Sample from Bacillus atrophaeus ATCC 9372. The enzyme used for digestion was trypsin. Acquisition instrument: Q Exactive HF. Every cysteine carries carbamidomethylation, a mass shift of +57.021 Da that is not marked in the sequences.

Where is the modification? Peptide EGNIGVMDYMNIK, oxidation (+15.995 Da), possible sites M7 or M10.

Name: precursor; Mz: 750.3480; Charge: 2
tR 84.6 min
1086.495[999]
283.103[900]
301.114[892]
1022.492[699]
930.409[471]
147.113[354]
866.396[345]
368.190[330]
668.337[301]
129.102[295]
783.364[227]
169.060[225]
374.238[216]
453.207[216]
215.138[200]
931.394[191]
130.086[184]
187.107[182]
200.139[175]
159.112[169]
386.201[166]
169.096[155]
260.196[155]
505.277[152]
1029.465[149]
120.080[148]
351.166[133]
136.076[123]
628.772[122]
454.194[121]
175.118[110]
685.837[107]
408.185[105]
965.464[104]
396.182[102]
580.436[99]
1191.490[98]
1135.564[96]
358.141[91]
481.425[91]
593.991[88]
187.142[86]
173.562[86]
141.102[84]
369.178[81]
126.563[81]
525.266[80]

The ions y4 at 505.277, y5 at 668.337 and y6 at 783.364 fit M7 and not M10. The modification is on M7: EGNIGVM[+15.9949]DYMNIK.

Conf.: very strong, 99%
Assignments:
129.102  y1-H2O
130.086  y1-NH3
136.076  immonium Y
147.113  y1
169.060  b2-H2O
260.196  y2
283.103  b3-H2O
301.114  b3
374.238  y3
396.182  b4-H2O
453.207  b5-H2O
454.194  b5-NH3
505.277  y4
668.337  y5
685.837  y12^2
783.364  y6
930.409  y7
1022.492  y9-CH4SO
1029.465  y8
1086.495  y9